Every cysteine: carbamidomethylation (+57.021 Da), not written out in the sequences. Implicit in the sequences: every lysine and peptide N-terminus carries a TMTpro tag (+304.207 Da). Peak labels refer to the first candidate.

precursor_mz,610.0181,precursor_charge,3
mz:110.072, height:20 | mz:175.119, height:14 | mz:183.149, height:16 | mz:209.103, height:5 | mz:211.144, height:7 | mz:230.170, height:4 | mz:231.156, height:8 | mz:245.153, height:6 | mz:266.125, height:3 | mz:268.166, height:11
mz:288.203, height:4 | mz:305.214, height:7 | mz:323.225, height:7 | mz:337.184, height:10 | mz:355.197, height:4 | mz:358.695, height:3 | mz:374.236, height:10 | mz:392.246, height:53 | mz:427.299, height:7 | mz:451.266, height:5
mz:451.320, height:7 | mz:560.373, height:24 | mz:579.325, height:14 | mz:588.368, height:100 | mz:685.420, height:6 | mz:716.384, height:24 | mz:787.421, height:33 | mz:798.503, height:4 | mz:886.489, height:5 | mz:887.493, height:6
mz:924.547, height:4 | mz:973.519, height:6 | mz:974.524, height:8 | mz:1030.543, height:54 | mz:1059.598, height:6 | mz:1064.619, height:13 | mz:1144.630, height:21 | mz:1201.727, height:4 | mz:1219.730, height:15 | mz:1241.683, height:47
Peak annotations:
y1	175.119
y3	451.266
y4	579.325
y5	716.384
y5^2	358.695
y6	787.421
y7	886.489
y8	973.519
y9	1030.543
b1	392.246
b3	588.368
b4	685.420
b5	798.503
b7-H2O	924.547
a3	560.373
int PL-CO	183.149
int AH	209.103
int PL	211.144
int HQ	266.125
int PLG	268.166
int PLGS	355.197
Imm-H	110.072
tag ion	305.214
Leading candidate: SPVPLGSVAHQIYR (0.99)
Modified residues: only the fixed ones; Formula: C77[13C]7H135N21[15N]2O22; Calculated mass: 1827.0328 Da; Mass error: -0.2 ppm; Explained intensity: 70%; Cleavages seen: 11 of 13; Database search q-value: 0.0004; From protein: 3-hydroxyisobutyrate dehydrogenase, mitochondrial (LOC103063101, A0A9F3QRK5)

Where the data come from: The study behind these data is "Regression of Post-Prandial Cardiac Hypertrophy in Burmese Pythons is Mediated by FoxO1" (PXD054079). Sample: Python bivittatus. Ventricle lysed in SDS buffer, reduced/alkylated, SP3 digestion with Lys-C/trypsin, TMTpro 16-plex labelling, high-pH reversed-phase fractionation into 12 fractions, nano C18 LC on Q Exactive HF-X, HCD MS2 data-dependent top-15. Sample conditions: material: heart ventricle tissue; mixed: pooled feeding timepoints (TMT multiplex). Enzyme: trypsin. These spectra were measured on Q Exactive HF-X. These are deconvoluted peaks, so an ion of higher charge, the precursor included, can appear at its 1+ m/z.